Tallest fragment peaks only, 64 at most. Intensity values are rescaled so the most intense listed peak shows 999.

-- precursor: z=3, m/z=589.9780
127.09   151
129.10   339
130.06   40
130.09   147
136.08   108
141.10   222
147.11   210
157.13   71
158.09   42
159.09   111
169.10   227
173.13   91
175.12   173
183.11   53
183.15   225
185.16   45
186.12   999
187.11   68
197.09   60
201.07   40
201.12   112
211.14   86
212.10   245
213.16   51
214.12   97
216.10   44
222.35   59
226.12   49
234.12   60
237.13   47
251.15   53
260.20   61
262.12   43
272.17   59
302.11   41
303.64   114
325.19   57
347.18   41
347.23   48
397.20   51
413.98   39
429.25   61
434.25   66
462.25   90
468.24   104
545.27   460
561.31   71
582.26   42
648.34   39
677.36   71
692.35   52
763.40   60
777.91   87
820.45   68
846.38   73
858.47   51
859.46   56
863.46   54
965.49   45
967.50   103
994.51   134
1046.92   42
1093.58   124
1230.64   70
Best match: NVPNLHVMK[+58.0055]AMQSLK
Chance of being right: 0.75
Other candidates: another sequence or form (0.25)
Peak labels: y1-H2O+ at 129.10, y1-NH3+ at 130.09, y1+ at 147.11, a2+ at 186.12, b2-NH3+ at 197.09, b2+ at 214.12, y2+ at 260.20, internal-PNL at 325.19, y3+ at 347.23, internal-PNLH at 462.25, internal-PNLHV at 561.31, y6+ at 677.36, y13++ at 777.91, y7+ at 863.46, y8+ at 994.51, y9+ at 1093.58, y10+ at 1230.64

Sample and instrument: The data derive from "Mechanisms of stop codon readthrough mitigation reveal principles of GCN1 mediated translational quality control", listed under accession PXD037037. Species in the dataset: Caenorhabditis elegans and Homo sapiens. Protease for the digest: trypsin. The measurements used Q Exactive HF as the mass spectrometer and HCD for fragmentation.